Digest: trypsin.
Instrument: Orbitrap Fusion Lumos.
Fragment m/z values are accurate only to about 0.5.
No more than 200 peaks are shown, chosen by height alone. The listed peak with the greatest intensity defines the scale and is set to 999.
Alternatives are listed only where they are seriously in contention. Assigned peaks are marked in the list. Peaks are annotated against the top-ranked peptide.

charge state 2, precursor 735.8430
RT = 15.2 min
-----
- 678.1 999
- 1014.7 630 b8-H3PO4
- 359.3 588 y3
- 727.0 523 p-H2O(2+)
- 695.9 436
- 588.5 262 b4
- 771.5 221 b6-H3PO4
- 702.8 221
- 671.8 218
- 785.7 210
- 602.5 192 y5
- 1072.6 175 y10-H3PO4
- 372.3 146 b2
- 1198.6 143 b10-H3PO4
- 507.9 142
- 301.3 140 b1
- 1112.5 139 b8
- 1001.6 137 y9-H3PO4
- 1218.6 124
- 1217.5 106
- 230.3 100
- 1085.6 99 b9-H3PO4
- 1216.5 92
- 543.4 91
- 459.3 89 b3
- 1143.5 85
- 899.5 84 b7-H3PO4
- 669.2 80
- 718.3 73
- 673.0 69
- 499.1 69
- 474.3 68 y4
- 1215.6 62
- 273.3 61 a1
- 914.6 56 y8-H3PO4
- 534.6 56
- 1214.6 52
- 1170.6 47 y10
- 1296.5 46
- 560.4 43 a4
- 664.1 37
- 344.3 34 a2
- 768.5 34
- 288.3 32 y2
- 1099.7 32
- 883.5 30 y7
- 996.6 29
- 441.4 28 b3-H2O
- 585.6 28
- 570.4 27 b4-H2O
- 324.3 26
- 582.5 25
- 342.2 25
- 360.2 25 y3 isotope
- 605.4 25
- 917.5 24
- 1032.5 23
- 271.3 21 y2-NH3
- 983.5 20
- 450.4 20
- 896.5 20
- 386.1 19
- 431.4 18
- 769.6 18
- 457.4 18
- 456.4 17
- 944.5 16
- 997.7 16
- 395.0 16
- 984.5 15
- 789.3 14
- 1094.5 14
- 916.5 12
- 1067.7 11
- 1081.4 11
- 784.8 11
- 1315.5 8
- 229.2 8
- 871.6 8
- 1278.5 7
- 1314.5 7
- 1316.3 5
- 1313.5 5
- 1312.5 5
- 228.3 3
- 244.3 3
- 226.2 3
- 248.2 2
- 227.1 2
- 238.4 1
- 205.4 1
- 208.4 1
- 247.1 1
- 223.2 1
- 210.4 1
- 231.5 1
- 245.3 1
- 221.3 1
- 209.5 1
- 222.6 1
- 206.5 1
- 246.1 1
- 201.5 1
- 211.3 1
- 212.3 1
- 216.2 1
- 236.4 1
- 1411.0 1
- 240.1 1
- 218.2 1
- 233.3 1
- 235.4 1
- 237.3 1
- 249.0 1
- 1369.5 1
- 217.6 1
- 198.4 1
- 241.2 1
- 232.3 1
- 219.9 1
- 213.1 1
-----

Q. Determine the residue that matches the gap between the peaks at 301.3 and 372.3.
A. Gap: 71.0 | Match: alanine (A) | Residue mass: 71.0

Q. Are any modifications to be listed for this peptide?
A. Yes, the peptide bears a TMT 6/10/11-plex tag on the N-terminus and phosphorylation on S6.

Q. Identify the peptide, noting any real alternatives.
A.
1. (tmt)-AASENS(ph)QDALR, probability 99%

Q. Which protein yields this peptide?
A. DNA-binding protein Ikaros (IKZF1, Q13422), residues 440 to 450.

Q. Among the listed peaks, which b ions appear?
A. b1, b2, b3, b4 and b8.

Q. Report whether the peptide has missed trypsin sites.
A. No, none.

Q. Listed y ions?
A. y2, y3, y4, y5, y7 and y10.